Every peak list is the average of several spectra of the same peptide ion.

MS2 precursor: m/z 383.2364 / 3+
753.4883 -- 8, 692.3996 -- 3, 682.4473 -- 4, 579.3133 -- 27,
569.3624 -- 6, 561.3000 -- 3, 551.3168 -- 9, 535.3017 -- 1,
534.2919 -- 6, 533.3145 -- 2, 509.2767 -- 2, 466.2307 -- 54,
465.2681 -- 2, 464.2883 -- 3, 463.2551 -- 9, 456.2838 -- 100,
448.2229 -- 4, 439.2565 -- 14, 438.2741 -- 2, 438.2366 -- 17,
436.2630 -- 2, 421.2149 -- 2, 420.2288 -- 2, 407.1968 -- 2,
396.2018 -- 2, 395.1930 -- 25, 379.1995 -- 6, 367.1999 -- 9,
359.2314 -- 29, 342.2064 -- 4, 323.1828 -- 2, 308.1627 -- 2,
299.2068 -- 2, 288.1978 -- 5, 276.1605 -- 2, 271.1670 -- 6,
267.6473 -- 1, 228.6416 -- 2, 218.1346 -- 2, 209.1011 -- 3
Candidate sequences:
* SGLHALLPALR - 0.99
Intensity explained: 90%
Cleavages seen: 6 of 10
Ions assigned: [(288.1978, "y2"), (359.2314, "y3"), (456.2838, "y4"), (228.6416, "y4²⁺"), (569.3624, "y5"), (682.4473, "y6"), (753.4883, "y7"), (395.1930, "b4"), (466.2307, "b5"), (579.3133, "b6"), (692.3996, "b7"), (271.1670, "y2-NH3"), (342.2064, "y3-NH3"), (438.2741, "y4-H2O"), (439.2565, "y4-NH3"), (448.2229, "b5-H2O"), (561.3000, "b6-H2O"), (367.1999, "a4"), (438.2366, "a5"), (551.3168, "a6"), (209.1011, "int. HA"), (308.1627, "int. GLH"), (379.1995, "int. GLHA"), (396.2018, "b4+i")]

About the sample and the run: Sample from Zea mays. Method used for fragmentation: CID.